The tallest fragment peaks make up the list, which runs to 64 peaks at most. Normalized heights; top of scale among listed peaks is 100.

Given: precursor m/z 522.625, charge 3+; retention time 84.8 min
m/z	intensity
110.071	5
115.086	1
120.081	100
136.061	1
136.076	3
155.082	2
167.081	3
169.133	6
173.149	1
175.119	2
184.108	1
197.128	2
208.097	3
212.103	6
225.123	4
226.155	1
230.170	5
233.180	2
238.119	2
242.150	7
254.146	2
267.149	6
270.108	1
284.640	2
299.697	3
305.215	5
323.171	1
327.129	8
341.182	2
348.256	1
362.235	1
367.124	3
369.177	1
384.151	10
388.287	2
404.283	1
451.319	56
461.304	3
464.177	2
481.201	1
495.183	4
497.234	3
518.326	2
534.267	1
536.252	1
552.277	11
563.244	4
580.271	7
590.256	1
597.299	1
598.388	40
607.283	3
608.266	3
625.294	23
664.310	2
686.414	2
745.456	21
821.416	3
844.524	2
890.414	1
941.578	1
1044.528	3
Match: IQPNDGPVFFK[TMTpro] (near certain, 99%)
Mods: a TMTpro tag on K11; Molecular formula: C68[13C]7H113N15[15N]2O19; Cleavages seen: 6 of 10; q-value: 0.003; Residues the ladder does not order: I1-Q2, P3-G6
Peak identities:
110.071	5	n/a
115.086	1	n/a
120.081	100	imm. F
136.061	1	n/a
136.076	3	n/a
155.082	2	int GP
167.081	3	n/a
169.133	6	int PV-CO
173.149	1	n/a
175.119	2	n/a
184.108	1	int PN-CO
197.128	2	int PV
208.097	3	n/a
212.103	6	int PN
225.123	4	b2-NH3
226.155	1	n/a
230.170	5	n/a
233.180	2	n/a
238.119	2	n/a
242.150	7	b2
254.146	2	n/a
267.149	6	n/a
270.108	1	int DGP
284.640	2	n/a
299.697	3	y2²⁺
305.215	5	cleaved tag
323.171	1	n/a
327.129	8	int PND
341.182	2	n/a
348.256	1	n/a
362.235	1	n/a
367.124	3	n/a
369.177	1	int DGPV
384.151	10	int PNDG
388.287	2	n/a
404.283	1	n/a
451.319	56	y1
461.304	3	n/a
464.177	2	n/a
481.201	1	int PNDGP
495.183	4	n/a
497.234	3	n/a
518.326	2	n/a
534.267	1	n/a
536.252	1	n/a
552.277	11	n/a
563.244	4	n/a
580.271	7	int PNDGPV
590.256	1	n/a
597.299	1	a6
598.388	40	y2
607.283	3	b6-H2O
608.266	3	b6-NH3
625.294	23	b6
664.310	2	n/a
686.414	2	n/a
745.456	21	y3
821.416	3	b8
844.524	2	y4
890.414	1	n/a
941.578	1	y5
1044.528	3	n/a

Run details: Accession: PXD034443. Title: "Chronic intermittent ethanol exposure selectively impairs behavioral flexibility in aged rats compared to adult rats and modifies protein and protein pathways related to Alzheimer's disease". The sample was prepared from Rattus norvegicus. Sample conditions: material: hippocampus; time: young adult (8 weeks old at start); extract: phosphopeptide enrichment; tmt mix: ethanol gavage and water gavage rats; fraction: 10. Proteolytic enzyme: trypsin. The instrument was Q Exactive HF.